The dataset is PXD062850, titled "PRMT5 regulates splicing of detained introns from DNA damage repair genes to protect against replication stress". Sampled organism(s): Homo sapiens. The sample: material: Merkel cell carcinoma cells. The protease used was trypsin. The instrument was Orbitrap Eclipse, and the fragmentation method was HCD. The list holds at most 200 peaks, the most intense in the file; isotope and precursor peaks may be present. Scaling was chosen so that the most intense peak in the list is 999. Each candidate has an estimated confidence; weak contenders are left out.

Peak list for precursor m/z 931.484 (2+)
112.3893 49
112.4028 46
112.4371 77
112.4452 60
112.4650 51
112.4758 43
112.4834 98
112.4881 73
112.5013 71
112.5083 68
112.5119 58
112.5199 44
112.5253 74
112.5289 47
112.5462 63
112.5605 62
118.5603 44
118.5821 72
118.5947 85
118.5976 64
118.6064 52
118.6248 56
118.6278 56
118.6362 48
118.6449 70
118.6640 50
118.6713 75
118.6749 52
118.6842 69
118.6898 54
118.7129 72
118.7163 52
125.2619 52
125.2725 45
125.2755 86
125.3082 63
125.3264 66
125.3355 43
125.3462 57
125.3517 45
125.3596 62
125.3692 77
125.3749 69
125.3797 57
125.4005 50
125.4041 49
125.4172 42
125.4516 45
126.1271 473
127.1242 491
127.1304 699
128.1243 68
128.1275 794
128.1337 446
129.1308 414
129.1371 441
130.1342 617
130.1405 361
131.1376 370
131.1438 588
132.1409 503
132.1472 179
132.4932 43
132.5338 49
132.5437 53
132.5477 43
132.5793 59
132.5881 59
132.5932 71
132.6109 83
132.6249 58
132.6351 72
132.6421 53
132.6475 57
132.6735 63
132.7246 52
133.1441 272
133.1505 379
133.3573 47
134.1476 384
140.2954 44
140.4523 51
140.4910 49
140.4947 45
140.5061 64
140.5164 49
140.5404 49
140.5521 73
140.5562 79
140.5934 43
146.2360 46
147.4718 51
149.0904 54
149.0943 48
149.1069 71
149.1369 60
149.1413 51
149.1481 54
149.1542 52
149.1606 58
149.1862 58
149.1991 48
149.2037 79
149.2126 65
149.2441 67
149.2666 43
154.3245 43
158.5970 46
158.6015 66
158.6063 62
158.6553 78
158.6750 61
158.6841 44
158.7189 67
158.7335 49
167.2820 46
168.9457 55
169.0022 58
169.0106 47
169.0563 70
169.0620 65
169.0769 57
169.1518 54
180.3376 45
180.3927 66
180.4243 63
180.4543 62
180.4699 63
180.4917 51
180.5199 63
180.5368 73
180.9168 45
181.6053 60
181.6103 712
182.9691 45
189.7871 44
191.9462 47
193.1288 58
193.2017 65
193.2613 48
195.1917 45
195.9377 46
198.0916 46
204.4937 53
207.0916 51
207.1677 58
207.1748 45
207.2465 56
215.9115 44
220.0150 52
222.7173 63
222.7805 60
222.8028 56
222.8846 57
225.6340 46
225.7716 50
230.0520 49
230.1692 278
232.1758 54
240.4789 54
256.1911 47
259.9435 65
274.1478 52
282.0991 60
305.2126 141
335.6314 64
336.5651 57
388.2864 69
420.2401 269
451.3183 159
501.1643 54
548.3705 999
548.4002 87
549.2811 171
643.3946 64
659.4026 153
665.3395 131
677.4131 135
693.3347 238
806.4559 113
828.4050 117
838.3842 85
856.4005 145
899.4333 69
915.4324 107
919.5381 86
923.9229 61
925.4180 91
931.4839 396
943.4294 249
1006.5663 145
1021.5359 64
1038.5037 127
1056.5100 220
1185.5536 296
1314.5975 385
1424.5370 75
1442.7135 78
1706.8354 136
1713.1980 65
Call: (+304.21)-DEGSYSLEEPK(+304.21), secure, 99%
PTMs: a TMTpro tag on the N-terminus and a TMTpro tag on K11 | Monoisotopic mass: 1860.9602 Da | Intensity explained: 55% | Cleavages seen: 9 of 10 | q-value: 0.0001 | Source protein: Syndecan-1 (SDC1, P18827) | Residues: 282-292 | Taxon: Homo sapiens | Neutral mass: 1860.953 Da
Fragment annotation:
- tag reporter, 126.13
- tag reporter, 127.12
- tag reporter, 127.13
- tag reporter, 128.12
- tag reporter, 128.13
- tag reporter, 128.13
- tag reporter, 129.13
- tag reporter, 129.14
- tag reporter, 130.13
- tag reporter, 130.14
- tag reporter, 131.14
- tag reporter, 131.14
- tag reporter, 132.14
- tag reporter, 132.15
- tag reporter, 133.14
- tag reporter, 133.15
- tag reporter, 134.15
- tag ion, 305.21
- b1, 420.24
- y1, 451.32
- y2, 548.37
- b2, 549.28
- y3-H2O, 659.40
- a4, 665.34
- y3, 677.41
- b4, 693.33
- y4, 806.46
- a5, 828.41
- b5-H2O, 838.38
- b5, 856.40
- a6, 915.43
- y5, 919.54
- b6-H2O, 925.42
- p^2+, 931.48
- b6, 943.43
- y6, 1006.57
- b7-H2O, 1038.50
- b7, 1056.51
- b8, 1185.55
- b9, 1314.60